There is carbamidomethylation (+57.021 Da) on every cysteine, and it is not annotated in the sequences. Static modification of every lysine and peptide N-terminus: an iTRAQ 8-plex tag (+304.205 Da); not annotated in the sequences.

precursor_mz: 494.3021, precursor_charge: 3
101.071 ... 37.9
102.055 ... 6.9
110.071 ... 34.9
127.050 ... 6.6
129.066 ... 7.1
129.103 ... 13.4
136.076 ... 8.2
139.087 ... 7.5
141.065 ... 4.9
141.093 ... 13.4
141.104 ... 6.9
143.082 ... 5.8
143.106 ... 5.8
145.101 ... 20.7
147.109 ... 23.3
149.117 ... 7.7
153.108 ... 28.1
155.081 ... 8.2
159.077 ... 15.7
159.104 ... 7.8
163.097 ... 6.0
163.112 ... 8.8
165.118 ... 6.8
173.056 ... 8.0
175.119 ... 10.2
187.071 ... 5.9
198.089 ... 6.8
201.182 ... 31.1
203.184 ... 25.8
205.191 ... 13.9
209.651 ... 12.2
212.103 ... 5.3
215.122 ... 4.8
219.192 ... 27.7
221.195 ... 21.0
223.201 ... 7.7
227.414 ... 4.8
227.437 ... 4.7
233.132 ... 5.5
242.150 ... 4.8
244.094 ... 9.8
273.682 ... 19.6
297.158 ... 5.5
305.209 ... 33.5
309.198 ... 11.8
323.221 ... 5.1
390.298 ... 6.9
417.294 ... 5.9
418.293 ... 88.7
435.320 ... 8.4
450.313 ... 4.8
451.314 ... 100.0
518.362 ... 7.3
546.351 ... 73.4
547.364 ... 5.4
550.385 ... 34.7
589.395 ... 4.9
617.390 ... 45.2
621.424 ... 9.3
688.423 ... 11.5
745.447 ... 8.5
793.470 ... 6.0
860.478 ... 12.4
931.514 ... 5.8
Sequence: LQAAGN(+0.98)AVK, firm, 99%
Mods: deamidation on N6; Elemental formula: C51[13C]14H113N17[15N]2O19; Precursor error: -1.7 ppm; Intensity explained: 53%; Bonds covered: 8 of 8; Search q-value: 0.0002; Precursor neutral mass: 1479.884 Da
Fragment annotation:
Imm-Q: 101.071
int AG: 129.066
int AA: 143.082
int N(+0.98)A-CO: 159.077
int GN(+0.98): 173.056
int N(+0.98)A: 187.071
int AGN(+0.98): 244.094
tag ion: 305.209
a1: 390.298
b1: 418.293
y1: 451.314
a2: 518.362
b2: 546.351
y2: 550.385
a3: 589.395
b3: 617.390
y3: 621.424
b4: 688.423
b5: 745.447
y5: 793.470
b6: 860.478
b7: 931.514

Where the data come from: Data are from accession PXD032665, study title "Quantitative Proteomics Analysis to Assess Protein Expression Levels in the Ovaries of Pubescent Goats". Derived from Capra hircus. Conditions of this sample: strain: Anhui white goat; material: ovary; itraq mix: prepubertal and pubertal ovaries. enzyme=trypsin. Mass spectrometer: Q Exactive HF.